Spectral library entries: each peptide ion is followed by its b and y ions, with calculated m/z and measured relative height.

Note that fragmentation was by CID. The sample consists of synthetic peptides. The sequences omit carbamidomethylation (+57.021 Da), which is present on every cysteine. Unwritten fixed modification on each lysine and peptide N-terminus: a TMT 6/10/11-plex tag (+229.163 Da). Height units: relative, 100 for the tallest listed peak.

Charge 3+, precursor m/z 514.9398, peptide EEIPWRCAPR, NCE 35
175.119	3	y1
272.172	4	y2
330.174	2	y5^2+
343.209	7	y3
359.213	12	b1
423.214	8	y6^2+
471.740	19	y7^2+
488.255	63	b2
503.239	25	y4
520.790	5	b6^2+
528.282	100	y8^2+
592.803	22	y9^2+
600.805	14	b7^2+
601.339	40	b3
636.324	28	b8^2+
659.341	1	y5
684.850	22	b9^2+
698.392	3	b4
884.472	2	b5

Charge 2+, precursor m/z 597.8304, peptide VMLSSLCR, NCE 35
175.119	7	y1
329.239	39	b1
335.150	4	y2
368.195	1	y6^2+
448.234	4	y3
460.279	32	b2
535.266	9	y4
573.363	29	b3
622.298	27	y5
660.395	20	b4
735.382	30	y6
747.427	36	b5
860.511	33	b6
866.422	100	y7
1020.542	29	b7

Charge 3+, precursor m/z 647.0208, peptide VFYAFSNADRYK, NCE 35
329.239	17	b1
348.224	66	y3^2+
376.276	23	y1
441.256	2	y5^2+
476.307	9	b2
539.339	21	y2
541.793	2	y7^2+
615.327	6	y8^2+
639.370	6	b3
695.440	4	y3
700.862	19	b10^2+
710.407	21	b4
732.378	23	y10^2+
782.393	9	b11^2+
805.912	100	y11^2+
857.476	13	b5
881.504	6	y5
944.508	4	b6
1058.551	2	b7
1244.615	21	b9

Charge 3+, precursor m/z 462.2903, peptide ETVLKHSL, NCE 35
219.134	3	y2
356.193	5	y3
357.229	3	y4^2+
359.213	2	b1
413.771	3	y5^2+
513.829	1	y7^2+
515.339	100	b5^2+
559.329	6	b3
583.869	26	b6^2+
627.385	3	b7^2+
672.413	3	b4
713.451	1	y4

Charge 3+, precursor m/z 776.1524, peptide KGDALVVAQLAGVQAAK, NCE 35
376.276	24	y1
380.242	4	b3^2+
437.271	1	y7^2+
447.313	39	y2
472.302	4	b5^2+
493.813	2	y8^2+
518.350	40	y3
521.837	6	b6^2+
557.843	2	y9^2+
571.371	15	b7^2+
593.361	2	y10^2+
606.889	14	b8^2+
642.896	2	y11^2+
644.450	2	b2
646.409	65	y4
670.919	57	b9^2+
727.461	76	b10^2+
745.477	21	y5
748.972	5	y13^2+
759.477	4	b3
762.979	100	b11^2+
791.490	40	b12^2+
802.498	67	y6
830.514	1	b4
841.024	72	b13^2+
842.004	56	y15^2+
873.536	37	y7
905.054	74	b14^2+
940.572	50	b15^2+
943.598	1	b5
976.091	36	b16^2+
986.620	8	y8
1042.666	2	b6
1114.678	6	y9
1141.734	3	b7
1185.715	3	y10
1212.772	2	b8
1284.784	2	y11
1340.830	2	b9
1453.914	1	b10

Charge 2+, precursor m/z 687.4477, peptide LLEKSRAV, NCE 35
343.254	29	b1
345.224	5	y3
395.261	12	y5^2+
432.257	7	y4
456.338	17	b2
459.782	1	y6^2+
471.823	6	b4^2+
515.339	5	b5^2+
516.324	8	y7^2+
585.381	52	b3
593.390	100	b6^2+
628.908	63	b7^2+
789.514	38	y5
918.557	19	y6
942.639	6	b4
1029.671	4	b5
1031.641	40	y7
1185.772	1	b6

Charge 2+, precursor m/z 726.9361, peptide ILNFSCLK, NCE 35
343.254	45	b1
376.276	26	y1
456.338	27	b2
489.360	13	y2
570.381	43	b3
649.390	24	y3
717.450	29	b4
736.422	40	y4
804.482	13	b5
883.491	40	y5
964.512	17	b6
997.534	76	y6
1077.596	20	b7
1110.618	100	y7

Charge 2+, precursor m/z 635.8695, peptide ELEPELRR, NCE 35
331.220	5	y2
335.703	1	y5^2+
359.213	15	b1
444.304	21	y3
456.767	7	y7^2+
472.297	9	b2
548.814	21	b7^2+
573.347	5	y4
601.339	72	b3
670.399	41	y5
698.392	2	b4
799.442	5	y6
827.435	42	b5
912.526	12	y7
940.519	8	b6
1096.620	100	b7

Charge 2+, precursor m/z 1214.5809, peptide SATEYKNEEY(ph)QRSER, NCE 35
388.239	3	b2
391.194	10	y3
489.287	6	b3
547.295	2	y4
618.330	43	b4
626.851	2	b7^2+
675.353	3	y5
781.393	9	b5
824.388	1	y10^2+
877.408	3	b10^2+
905.920	7	y11^2+
918.383	49	y6
941.437	2	b11^2+
970.441	13	y12^2+
1019.488	5	b12^2+
1020.965	11	y13^2+
1047.426	30	y7
1056.484	21	y14^2+
1063.004	8	b13^2+
1127.525	100	b14^2+
1138.651	59	b6
1176.468	17	y8
1252.694	30	b7
1290.511	11	y9
1381.736	66	b8
1510.779	45	b9
1647.769	4	y10
1753.809	6	b10
1810.832	16	y11
1881.867	4	b11
1939.875	1	y12